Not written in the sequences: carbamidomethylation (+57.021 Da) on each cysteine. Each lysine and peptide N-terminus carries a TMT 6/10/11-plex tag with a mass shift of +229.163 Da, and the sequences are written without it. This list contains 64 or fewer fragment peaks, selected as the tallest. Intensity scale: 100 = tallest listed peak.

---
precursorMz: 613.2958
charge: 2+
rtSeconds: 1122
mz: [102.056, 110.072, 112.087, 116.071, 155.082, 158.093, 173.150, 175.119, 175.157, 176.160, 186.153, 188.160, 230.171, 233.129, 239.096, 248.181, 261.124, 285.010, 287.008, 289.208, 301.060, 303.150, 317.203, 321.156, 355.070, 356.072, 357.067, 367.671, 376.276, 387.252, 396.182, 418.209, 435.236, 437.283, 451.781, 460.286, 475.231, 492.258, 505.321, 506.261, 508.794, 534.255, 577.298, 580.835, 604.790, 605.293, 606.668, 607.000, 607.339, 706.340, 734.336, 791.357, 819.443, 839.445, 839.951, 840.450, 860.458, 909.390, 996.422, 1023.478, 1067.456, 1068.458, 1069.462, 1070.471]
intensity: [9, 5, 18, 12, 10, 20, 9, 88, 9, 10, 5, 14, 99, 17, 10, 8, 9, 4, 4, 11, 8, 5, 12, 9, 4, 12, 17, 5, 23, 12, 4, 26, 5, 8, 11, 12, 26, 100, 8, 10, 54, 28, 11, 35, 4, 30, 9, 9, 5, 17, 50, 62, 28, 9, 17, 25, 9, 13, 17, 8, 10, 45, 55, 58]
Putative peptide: SGCAEGPYR 99%
Modifications: only the fixed ones; Monoisotopic mass: 1224.5760 Da; Share of listed intensity explained: 50%; Cleavages seen: 6 of 8; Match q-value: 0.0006; Protein: long-chain-fatty-acid--CoA ligase (ACSL4, A0A669B2N7); Protein positions: 54-62; Order not shown by the fragments: G2-C3, P7-Y8
Labelled peaks: 102.056 imm E | 112.087 imm R-NH3 | 158.093 y_1-NH3 | 175.119 y_1 | 230.171 intact tag | 289.208 a_1 | 317.203 b_1 | 321.156 y_2-NH3 | 418.209 y_3-NH3 | 435.236 y_3 | 475.231 y_4-NH3 | 492.258 y_4 | 506.261 a_3 | 534.255 b_3 | 577.298 a_4 | 604.790 parent-NH3++ | 605.293 b_4 | 706.340 a_5 | 734.336 b_5 | 791.357 b_6 | 909.390 y_8

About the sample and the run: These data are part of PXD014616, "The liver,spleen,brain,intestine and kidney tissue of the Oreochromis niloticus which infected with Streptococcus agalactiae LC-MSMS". Species sampled: Oreochromis niloticus niloticus. Sample conditions: fraction: 5. The peptides come from proteins digested with trypsin. Acquisition details: instrument Q Exactive, fragmentation HCD.